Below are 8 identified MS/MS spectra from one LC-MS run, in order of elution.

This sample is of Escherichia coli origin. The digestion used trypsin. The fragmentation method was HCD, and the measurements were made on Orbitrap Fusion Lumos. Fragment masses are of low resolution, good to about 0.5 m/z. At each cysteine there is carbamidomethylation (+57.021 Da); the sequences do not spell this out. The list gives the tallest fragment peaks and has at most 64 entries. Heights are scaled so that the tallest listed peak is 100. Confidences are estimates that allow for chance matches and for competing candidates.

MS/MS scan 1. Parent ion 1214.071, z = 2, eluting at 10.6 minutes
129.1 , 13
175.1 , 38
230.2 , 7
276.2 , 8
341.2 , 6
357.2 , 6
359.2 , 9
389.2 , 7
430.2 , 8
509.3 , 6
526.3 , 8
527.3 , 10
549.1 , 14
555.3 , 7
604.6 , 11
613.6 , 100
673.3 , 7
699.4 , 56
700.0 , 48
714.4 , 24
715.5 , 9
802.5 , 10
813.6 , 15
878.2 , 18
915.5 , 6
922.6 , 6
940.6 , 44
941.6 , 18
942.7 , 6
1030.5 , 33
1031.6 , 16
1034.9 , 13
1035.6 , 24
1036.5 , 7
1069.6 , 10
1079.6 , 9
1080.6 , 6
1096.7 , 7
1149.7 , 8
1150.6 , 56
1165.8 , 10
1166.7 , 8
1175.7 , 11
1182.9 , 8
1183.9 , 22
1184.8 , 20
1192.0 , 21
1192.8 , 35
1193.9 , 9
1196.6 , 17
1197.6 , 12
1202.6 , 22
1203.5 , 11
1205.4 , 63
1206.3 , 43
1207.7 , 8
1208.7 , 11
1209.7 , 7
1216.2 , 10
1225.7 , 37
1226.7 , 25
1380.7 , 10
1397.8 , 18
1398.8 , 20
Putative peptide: TKEANEEIDGDERPETSHLTR (confident, 99%)
Monoisotopic mass: 2426.1310 Da
Explained intensity: 62%
Residues the ladder does not order: T1-K2, N5-E6, G10-D11, P14-E15, T16-H18
Ion assignments: 175.1 y1; 230.2 b2; 276.2 y2; 341.2 b3-H2O; 359.2 b3; 389.2 y3; 430.2 b4; 509.3 y4-NH3; 526.3 b5-H2O or y4; 527.3 b5-NH3; 604.6 y10-H2O^2; 613.6 y10^2 or y5; 673.3 b6; 699.4 y12^2; 714.4 y6; 715.5 y6 isotope; 802.5 b7; 813.6 y14^2; 878.2 y15^2; 915.5 b8; 922.6 y8-H2O; 940.6 y8; 941.6 y8 isotope; 1030.5 b9; 1031.6 b9 isotope; 1069.6 b10-H2O; 1079.6 y9-NH3; 1080.6 y9-NH3 isotope; 1096.7 y9; 1202.6 b11; 1203.5 b11 isotope; 1205.4 precursor-H2O^2; 1207.7 y10-H2O; 1208.7 y10-NH3; 1209.7 y10-NH3 isotope; 1225.7 y10; 1226.7 y10 isotope; 1380.7 y12-NH3; 1397.8 y12

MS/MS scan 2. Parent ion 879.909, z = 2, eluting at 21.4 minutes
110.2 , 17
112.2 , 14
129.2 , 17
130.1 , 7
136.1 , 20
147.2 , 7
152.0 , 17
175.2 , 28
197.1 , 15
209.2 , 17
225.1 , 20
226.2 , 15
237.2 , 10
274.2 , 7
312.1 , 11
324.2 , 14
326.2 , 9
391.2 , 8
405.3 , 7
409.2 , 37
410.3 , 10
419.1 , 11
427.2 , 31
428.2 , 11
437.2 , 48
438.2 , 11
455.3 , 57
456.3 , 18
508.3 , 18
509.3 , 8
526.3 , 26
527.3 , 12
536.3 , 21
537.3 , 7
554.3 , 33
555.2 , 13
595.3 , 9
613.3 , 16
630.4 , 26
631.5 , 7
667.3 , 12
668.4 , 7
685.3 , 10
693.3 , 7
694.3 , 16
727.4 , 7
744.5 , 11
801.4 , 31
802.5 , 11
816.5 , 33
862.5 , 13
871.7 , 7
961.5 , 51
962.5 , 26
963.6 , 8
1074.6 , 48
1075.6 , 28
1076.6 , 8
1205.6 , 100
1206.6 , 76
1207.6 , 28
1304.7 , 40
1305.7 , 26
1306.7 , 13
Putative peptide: ETSHVMLCGNPQMVR (confident, 99%)
Monoisotopic mass: 1757.8011 Da
Explained intensity: 67%
Residues the ladder does not order: E1-H4, P11-Q12
Ion assignments: 110.2 imm H; 175.2 y1; 274.2 y2; 405.3 y3; 427.2 a4; 437.2 b4-H2O; 438.2 b4-H2O isotope; 455.3 b4; 456.3 b4 isotope; 508.3 b9^2; 526.3 a5; 536.3 b5-H2O; 554.3 b5; 555.2 b5 isotope; 613.3 y5-NH3; 630.4 y5; 631.5 y5 isotope; 667.3 b6-H2O; 685.3 b6; 727.4 y6-NH3; 744.5 y6; 801.4 y7; 802.5 y7 isotope; 871.7 precursor-NH3^2; 961.5 y8; 962.5 y8 isotope; 1074.6 y9; 1075.6 y9 isotope; 1205.6 y10; 1206.6 y10 isotope; 1304.7 y11; 1305.7 y11 isotope

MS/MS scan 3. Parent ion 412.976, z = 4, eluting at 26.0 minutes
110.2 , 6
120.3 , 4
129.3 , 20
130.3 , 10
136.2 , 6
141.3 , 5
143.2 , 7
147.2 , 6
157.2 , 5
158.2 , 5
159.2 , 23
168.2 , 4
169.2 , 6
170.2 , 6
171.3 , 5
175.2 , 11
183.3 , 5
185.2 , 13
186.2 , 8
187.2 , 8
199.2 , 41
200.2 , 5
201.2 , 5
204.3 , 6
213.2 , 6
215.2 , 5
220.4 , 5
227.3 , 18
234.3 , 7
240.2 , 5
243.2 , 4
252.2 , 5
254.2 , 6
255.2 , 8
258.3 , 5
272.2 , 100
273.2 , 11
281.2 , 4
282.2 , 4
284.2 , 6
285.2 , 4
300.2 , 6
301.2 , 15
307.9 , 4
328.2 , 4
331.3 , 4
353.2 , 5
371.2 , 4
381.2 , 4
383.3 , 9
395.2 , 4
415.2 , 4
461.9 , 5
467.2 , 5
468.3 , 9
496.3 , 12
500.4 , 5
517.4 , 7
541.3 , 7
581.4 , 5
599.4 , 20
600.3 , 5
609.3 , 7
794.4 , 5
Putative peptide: QGIWIEKLEHNPGK (confident, 99%)
Monoisotopic mass: 1647.8733 Da
Explained intensity: 19%
Residues the ladder does not order: Q1-K7, L8-H10
Ion assignments: 110.2 imm H; 129.3 y1-H2O; 147.2 y1; 158.2 a2; 159.2 imm W; 204.3 y2; 301.2 y3; 383.3 y10-H2O^3 or y10-NH3^3; 415.2 y4; 468.3 b4-NH3; 794.4 y7

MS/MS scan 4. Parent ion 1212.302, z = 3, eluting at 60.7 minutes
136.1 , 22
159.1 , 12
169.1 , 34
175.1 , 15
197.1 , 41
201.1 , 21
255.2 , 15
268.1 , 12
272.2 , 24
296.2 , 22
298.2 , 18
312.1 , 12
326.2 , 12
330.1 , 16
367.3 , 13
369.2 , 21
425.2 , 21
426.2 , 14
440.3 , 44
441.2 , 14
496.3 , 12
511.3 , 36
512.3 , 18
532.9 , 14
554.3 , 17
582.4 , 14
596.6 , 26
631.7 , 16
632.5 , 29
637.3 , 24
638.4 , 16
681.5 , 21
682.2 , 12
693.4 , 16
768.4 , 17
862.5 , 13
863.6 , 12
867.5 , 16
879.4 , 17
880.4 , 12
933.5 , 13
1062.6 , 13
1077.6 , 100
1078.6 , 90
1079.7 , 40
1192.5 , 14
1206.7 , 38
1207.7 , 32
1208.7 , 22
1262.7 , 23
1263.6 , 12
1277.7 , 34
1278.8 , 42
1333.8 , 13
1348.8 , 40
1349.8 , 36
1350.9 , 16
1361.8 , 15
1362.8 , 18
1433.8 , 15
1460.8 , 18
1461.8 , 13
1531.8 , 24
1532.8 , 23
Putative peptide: VRYEQSVAEETVVAPVAEETVAAEPIVQEAPAPR (probable, 90%)
Monoisotopic mass: 3633.8526 Da
Explained intensity: 42%
Residues the ladder does not order: V1-V7, T11-V16, A17-V21, P25-I26, Q28-E29, P31-A32
Ion assignments: 136.1 imm Y; 175.1 y1; 272.2 y2; 326.2 y3-NH3; 440.3 y4; 441.2 y4 isotope; 511.3 y5; 596.6 b10^2; 768.4 y7; 862.5 b7; 867.5 y8; 879.4 b16^2; 933.5 b8; 1062.6 b9; 1077.6 y10; 1206.7 y11; 1207.7 y11 isotope; 1277.7 y12; 1348.8 y13; 1349.8 y13 isotope; 1531.8 y15-NH3; 1532.8 y15-NH3 isotope

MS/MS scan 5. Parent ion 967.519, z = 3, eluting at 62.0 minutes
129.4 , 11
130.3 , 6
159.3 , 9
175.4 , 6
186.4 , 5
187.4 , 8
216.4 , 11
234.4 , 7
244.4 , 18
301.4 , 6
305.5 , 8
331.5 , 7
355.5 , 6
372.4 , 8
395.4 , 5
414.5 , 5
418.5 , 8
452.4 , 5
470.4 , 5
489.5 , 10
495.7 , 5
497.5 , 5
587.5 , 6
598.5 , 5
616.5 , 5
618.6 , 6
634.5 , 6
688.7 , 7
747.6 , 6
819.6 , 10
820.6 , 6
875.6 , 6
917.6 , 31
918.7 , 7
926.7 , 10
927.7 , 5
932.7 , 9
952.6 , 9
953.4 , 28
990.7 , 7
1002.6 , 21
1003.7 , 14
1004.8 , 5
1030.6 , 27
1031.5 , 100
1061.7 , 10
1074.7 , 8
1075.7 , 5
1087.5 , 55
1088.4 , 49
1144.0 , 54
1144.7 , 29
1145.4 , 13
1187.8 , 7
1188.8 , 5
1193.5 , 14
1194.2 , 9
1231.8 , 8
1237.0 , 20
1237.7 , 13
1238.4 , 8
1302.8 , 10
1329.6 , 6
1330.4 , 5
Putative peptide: GWGQSVIIGVAGSGQEISTRPFQLVTGR (probable, 90%)
Monoisotopic mass: 2899.5304 Da
Explained intensity: 28%
Residues the ladder does not order: G1-Q4, G9-V10, A11-R20, P21-R28
Ion assignments: 159.3 imm W; 917.6 y8; 918.7 y8 isotope; 952.6 y18^2; 1030.6 y20^2; 1087.5 y21^2; 1144.0 y22^2; 1193.5 y23^2; 1237.0 y24^2

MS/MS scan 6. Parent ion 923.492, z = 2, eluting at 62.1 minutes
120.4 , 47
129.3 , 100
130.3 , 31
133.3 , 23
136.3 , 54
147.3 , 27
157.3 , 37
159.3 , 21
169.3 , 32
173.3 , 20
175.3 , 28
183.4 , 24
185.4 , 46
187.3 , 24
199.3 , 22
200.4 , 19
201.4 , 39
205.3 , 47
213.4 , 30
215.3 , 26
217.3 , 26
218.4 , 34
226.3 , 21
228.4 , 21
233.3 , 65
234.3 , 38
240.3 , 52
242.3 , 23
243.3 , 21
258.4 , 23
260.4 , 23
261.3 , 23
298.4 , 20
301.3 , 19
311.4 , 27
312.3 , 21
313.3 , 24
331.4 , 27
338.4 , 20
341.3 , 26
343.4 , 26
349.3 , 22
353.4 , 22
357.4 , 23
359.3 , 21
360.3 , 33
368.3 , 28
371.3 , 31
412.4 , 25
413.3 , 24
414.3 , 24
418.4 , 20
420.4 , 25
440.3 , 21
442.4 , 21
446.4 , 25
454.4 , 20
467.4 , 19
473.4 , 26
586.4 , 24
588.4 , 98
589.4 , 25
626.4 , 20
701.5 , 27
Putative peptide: MKADNPFDLLLPAAMAK (probable, 90%)
Monoisotopic mass: 1844.9529 Da
Explained intensity: 25%
Residues the ladder does not order: M1-K2, N5-L10, P12-A13
Ion assignments: 120.4 imm F; 147.3 y1; 218.4 y2; 242.3 b2-H2O; 260.4 b2; 313.3 b3-H2O; 331.4 b3; 349.3 y3; 418.4 a4; 420.4 y4; 446.4 b4; 473.4 y5-H2O; 588.4 y6; 589.4 y6 isotope; 701.5 y7

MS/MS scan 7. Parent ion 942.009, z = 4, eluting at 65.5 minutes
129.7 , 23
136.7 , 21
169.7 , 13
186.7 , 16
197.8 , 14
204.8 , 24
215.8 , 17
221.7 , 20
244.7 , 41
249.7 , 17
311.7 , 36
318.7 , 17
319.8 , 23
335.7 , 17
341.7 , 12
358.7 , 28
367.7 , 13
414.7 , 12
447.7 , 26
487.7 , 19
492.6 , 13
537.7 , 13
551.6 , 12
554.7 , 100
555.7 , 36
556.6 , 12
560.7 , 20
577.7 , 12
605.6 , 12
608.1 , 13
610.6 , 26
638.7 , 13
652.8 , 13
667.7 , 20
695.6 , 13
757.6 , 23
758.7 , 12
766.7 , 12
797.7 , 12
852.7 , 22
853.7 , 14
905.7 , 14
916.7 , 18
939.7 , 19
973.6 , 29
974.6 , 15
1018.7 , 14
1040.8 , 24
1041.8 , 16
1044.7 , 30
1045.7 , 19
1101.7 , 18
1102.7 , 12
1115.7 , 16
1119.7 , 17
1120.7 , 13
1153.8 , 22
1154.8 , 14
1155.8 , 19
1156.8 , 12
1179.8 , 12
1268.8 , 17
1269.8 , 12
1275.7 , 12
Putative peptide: SKTIATENAPAAIGPYVQGVDLGNMIITSGQIPVNPK (probable, 90%)
Monoisotopic mass: 3763.9819 Da
Explained intensity: 32%
Residues the ladder does not order: S1-I4, A5-A9, P10-A12, G14-I26, G30-Q31, P33-K37
Ion assignments: 215.8 b4^2; 554.7 y5; 555.7 y5 isotope; 577.7 y11^2; 667.7 y6; 852.7 y8; 853.7 y8 isotope; 916.7 b9; 939.7 y9; 1040.8 y10; 1041.8 y10 isotope; 1153.8 y11; 1154.8 y11 isotope; 1155.8 b12; 1156.8 b12 isotope; 1268.8 b13; 1269.8 b13 isotope

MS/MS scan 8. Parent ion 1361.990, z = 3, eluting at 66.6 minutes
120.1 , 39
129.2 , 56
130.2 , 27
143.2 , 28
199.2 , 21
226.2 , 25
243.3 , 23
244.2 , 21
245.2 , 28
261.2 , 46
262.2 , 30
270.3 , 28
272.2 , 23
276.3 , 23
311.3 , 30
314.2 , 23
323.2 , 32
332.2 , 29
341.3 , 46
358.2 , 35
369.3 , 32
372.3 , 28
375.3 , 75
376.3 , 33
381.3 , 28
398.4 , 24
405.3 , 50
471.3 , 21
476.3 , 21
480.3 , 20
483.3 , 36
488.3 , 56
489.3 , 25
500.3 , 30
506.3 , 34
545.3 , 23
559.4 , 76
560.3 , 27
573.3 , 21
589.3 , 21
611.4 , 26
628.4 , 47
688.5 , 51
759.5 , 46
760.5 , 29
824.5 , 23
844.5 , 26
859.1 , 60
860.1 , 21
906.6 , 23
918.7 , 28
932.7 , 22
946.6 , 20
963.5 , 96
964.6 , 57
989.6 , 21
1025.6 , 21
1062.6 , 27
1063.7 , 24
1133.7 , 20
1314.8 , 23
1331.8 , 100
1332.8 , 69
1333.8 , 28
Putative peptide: AADNKKPVNSWTCEDFLAVDESFQPTAVGFAEALNNK (confident, 99%)
Monoisotopic mass: 4082.9320 Da
Explained intensity: 62%
Residues the ladder does not order: D3-N4, P7-V8, N9-S10, W11-D15, L17-Q24, P25-T26, N36-K37
Ion assignments: 120.1 imm F; 129.2 y1-H2O; 143.2 b2; 243.3 y2-H2O; 261.2 y2; 358.2 y3-NH3; 372.3 b4; 375.3 y3; 471.3 y4-NH3; 483.3 b5-NH3; 488.3 y4; 500.3 b5; 559.4 y5; 560.3 y5 isotope; 611.4 b6-NH3; 628.4 b6; 688.5 y6; 759.5 y7; 760.5 y7 isotope; 824.5 b8; 859.1 b15^2; 906.6 y8; 918.7 b24^3; 932.7 b16^2; 946.6 y9-NH3; 963.5 y9; 964.6 y9 isotope; 1025.6 b10; 1062.6 y10; 1133.7 y11; 1314.8 y13-NH3 or y35^3; 1331.8 y13; 1332.8 y13 isotope